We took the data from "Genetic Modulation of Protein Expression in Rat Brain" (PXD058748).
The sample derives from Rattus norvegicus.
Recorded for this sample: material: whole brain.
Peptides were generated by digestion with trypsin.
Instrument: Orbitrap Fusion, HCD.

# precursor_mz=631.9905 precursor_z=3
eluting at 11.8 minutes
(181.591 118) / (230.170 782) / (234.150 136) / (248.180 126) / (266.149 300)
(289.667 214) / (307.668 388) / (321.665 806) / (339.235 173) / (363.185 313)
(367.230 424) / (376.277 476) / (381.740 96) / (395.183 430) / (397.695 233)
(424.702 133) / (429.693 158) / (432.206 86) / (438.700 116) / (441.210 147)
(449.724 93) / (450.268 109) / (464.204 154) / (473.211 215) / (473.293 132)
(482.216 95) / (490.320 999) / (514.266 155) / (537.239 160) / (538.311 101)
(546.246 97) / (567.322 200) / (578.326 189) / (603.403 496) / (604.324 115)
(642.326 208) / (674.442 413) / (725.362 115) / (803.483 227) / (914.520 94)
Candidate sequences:
1) [TMT6plex]-HM[Oxidation]QM[Oxidation]SSQEALNK[TMT6plex], probability 99%
PTMs: a TMT 6/10/11-plex tag on the N-terminus, oxidation on M2, oxidation on M4 and a TMT 6/10/11-plex tag on K12 | Chemical formula: C72[13C]8H134N20[15N]2O26S2 | Calculated mass: 1892.9490 Da | Error: +0.3 ppm | Explained intensity: 71% | Bond coverage: 11 of 11 | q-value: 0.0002 | Protein: Voltage-dependent R-type calcium channel subunit alpha-1E (Cacna1e, Q07652) | Species: Rattus norvegicus | Observed mass: 1892.950 Da
Annotation:
(181.591 118) unassigned / (230.170 782) whole tag / (234.150 136) unassigned / (248.180 126) unassigned / (266.149 300) unassigned
(289.667 214) unassigned / (307.668 388) unassigned / (321.665 806) b3++ / (339.235 173) a1 / (363.185 313) unassigned
(367.230 424) b1 / (376.277 476) y1 / (381.740 96) unassigned / (395.183 430) b4++ / (397.695 233) unassigned
(424.702 133) unassigned / (429.693 158) b5-H2O++ / (432.206 86) unassigned / (438.700 116) b5++ / (441.210 147) unassigned
(449.724 93) unassigned / (450.268 109) b2-CH4SO / (464.204 154) unassigned / (473.211 215) b6-H2O++ / (473.293 132) y2-NH3
(482.216 95) b6++ / (490.320 999) y2 / (514.266 155) b2 / (537.239 160) b7-H2O++ / (538.311 101) unassigned
(546.246 97) b7++ / (567.322 200) unassigned / (578.326 189) b3-CH4SO / (603.403 496) y3 / (604.324 115) unassigned
(642.326 208) b3 / (674.442 413) y4 / (725.362 115) b4-CH4SO / (803.483 227) y5 / (914.520 94) y6-NH3